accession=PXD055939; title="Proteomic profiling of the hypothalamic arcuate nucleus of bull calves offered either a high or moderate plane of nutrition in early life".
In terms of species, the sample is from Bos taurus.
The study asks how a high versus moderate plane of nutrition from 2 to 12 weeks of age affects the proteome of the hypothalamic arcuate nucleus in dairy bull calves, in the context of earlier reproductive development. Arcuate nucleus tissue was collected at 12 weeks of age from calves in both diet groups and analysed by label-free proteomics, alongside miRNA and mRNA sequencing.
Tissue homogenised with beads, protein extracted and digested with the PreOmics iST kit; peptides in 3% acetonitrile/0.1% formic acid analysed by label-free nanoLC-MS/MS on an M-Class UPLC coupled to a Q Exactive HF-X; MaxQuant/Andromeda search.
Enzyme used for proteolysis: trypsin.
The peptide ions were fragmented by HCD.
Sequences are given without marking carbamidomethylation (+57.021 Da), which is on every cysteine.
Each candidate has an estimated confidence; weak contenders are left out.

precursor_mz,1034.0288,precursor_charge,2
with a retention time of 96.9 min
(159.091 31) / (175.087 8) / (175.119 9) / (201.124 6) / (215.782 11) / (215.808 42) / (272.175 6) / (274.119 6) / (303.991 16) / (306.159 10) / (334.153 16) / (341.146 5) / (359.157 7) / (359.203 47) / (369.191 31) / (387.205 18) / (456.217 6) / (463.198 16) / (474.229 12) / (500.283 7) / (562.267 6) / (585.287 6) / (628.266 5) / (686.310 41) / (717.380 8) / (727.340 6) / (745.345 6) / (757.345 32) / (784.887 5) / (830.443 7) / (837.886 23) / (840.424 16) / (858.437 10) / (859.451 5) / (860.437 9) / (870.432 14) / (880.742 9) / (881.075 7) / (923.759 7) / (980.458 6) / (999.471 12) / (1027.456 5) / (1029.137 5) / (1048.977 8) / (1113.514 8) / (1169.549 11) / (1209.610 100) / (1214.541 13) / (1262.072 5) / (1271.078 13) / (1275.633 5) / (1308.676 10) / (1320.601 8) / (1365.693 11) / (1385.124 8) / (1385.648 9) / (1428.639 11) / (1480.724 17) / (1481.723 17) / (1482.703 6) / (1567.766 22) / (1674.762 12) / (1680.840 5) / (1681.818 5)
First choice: ISWLSN[Deamidated]GVPIEIAPDDPSR
Confidence: 0.99
Mass error: +5.3 ppm | Share of listed intensity explained: 57% | Bonds covered: 14 of 18 | Organism: Bos taurus | Order not fixed by the main ion series: I1-S2, P9-I10, P14-D15, P17-S18
Identified fragments: 159.091 is immonium W | 175.119 is y1 | 201.124 is b2 | 274.119 is SW internal | 359.157 is SN[Deamidated]GV internal | 359.203 is y3 | 369.191 is b3-H2O | 387.205 is b3 | 456.217 is y4-H2O | 474.229 is y4 | 500.283 is b4 | 686.310 is y6 | 757.345 is y7 | 830.443 is a8 | 840.424 is b8-H2O | 858.437 is b8 | 870.432 is y8 | 999.471 is y9 | 1209.610 is y11 | 1308.676 is y12 | 1365.693 is y13 | 1480.724 is y14 | 1481.723 is y14 iso1 | 1567.766 is y15 | 1680.840 is y16